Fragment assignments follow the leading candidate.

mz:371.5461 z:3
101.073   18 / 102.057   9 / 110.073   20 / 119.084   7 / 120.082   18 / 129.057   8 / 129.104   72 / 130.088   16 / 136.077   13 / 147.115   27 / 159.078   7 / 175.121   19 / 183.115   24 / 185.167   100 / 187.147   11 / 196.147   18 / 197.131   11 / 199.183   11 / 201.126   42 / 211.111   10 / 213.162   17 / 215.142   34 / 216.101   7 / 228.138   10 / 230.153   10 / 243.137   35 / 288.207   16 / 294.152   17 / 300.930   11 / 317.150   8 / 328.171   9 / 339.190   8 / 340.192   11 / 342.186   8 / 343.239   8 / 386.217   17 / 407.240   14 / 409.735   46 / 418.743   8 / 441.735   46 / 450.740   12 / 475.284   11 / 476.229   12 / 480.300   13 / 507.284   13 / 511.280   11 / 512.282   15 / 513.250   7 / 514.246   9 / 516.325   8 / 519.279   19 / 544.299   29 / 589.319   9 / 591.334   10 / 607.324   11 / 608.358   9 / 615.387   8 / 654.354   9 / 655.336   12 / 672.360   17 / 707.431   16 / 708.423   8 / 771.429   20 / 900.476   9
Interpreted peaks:
147.115 → y1 +K
294.152 → y2 +M(+15.99)
407.240 → y3 +L
544.299 → y4 +H
672.360 → y5 +Q
771.429 → y6 +V
386.217 → y6++
900.476 → y7 +E
450.740 → y7++
507.284 → y8++ +I
213.162 → b2 +VI
129.104 → y1-H2O
130.088 → y1-NH3
230.153 → y2-CH4SO
343.239 → y3-CH4SO
480.300 → y4-CH4SO
608.358 → y5-CH4SO
655.336 → y5-NH3
328.171 → y5-NH3++
707.431 → y6-CH4SO
418.743 → y7-CH4SO++
441.735 → y7-H2O++
475.284 → y8-CH4SO++
185.167 → a2
101.073 → Imm-Q
102.057 → Imm-E
110.073 → Imm-H
Best match: VIEVQHLM(+15.99)K (very strong)
Molecular formula: C49H85N13O14S; Theoretical neutral mass: 1111.6060 Da; Mass error: +9.4 ppm; Share of listed intensity explained: 52%; Cleavages seen: 8 of 8; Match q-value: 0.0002; Organism: Carnobacterium maltaromaticum; Measured neutral mass: 1111.616 Da

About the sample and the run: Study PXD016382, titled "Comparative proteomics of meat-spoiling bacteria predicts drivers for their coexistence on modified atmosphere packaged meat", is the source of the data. Recorded for this sample: material: bacterial cells; medium: meat simulation medium; time: exponential growth phase. The protein sample was treated with trypsin for digestion. The peptide ions were fragmented by HCD; the mass spectrometer was Q Exactive HF-X.